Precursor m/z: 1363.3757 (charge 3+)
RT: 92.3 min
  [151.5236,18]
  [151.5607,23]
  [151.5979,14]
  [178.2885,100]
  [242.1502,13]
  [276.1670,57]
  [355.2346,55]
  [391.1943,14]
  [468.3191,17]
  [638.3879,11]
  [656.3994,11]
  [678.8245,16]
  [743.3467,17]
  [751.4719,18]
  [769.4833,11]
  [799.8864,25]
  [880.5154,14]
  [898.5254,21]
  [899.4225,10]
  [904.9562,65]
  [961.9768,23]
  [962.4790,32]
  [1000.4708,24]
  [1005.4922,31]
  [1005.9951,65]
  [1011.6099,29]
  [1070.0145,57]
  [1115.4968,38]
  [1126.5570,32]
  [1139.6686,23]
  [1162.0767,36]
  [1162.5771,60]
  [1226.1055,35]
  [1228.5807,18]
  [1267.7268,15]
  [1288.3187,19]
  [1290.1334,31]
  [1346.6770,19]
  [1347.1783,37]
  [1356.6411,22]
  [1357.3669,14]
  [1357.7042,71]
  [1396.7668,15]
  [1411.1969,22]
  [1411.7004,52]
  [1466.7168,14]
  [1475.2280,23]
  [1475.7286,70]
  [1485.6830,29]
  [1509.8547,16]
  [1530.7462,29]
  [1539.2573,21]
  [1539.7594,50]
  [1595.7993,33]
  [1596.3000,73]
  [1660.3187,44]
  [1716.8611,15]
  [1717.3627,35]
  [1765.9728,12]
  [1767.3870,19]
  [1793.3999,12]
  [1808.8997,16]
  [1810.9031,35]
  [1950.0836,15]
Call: LLQLSTLELQQELQQALESNPLLEQIDTHEEIDTR 99%
Modifications: none | Elemental formula: C176H291N47O64 | Calculated monoisotopic mass: 4087.0961 Da | Bond coverage: 27 of 34 | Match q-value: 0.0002 | Protein: RNA polymerase sigma-54 factor (rpoN, P24255) | Protein's organism: Escherichia coli | Precursor neutral mass: 4087.105 Da
Peak assignments:
mz,ion
276.1670,y2
391.1943,y3
899.4225,y7
1000.4708,y8
1115.4968,y9
1228.5807,y10
1356.6411,y11
678.8245,y11^2+
1485.6830,y12
743.3467,y12^2+
799.8864,y13^2+
1808.8997,y15
904.9562,y15^2+
961.9768,y16^2+
1005.4922,y17^2+
1070.0145,y18^2+
1126.5570,y19^2+
1162.0767,y20^2+
1226.1055,y21^2+
1290.1334,y22^2+
1346.6770,y23^2+
1411.1969,y24^2+
1475.2280,y25^2+
1539.2573,y26^2+
1595.7993,y27^2+
1660.3187,y28^2+
1716.8611,y29^2+
1767.3870,y30^2+
1810.9031,y31^2+
355.2346,b3
468.3191,b4
656.3994,b6
769.4833,b7
898.5254,b8
1011.6099,b9
1139.6686,b10
1267.7268,b11
1396.7668,b12
1509.8547,b13
1765.9728,b15
1950.0836,b17
1466.7168,y25-NH3^2+
1530.7462,y26-NH3^2+
638.3879,b6-H2O
751.4719,b7-H2O
880.5154,b8-H2O
1357.3669,precursor-H2O^3+
1357.7042,precursor-NH3^3+
242.1502,internal LQ
962.4790,y16^2+ isotope
1005.9951,y17^2+ isotope
1162.5771,y20^2+ isotope
1347.1783,y23^2+ isotope
1411.7004,y24^2+ isotope
1475.7286,y25^2+ isotope
1539.7594,y26^2+ isotope
1596.3000,y27^2+ isotope
1717.3627,y29^2+ isotope

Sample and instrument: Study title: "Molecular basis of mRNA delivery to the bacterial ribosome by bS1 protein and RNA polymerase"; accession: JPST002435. This sample is of Escherichia coli origin. Recorded for this sample: fraction: peptide SEC fraction 6. Proteolytic enzyme: trypsin. For these measurements the instrument was Orbitrap Fusion Lumos and fragmentation was done by HCD.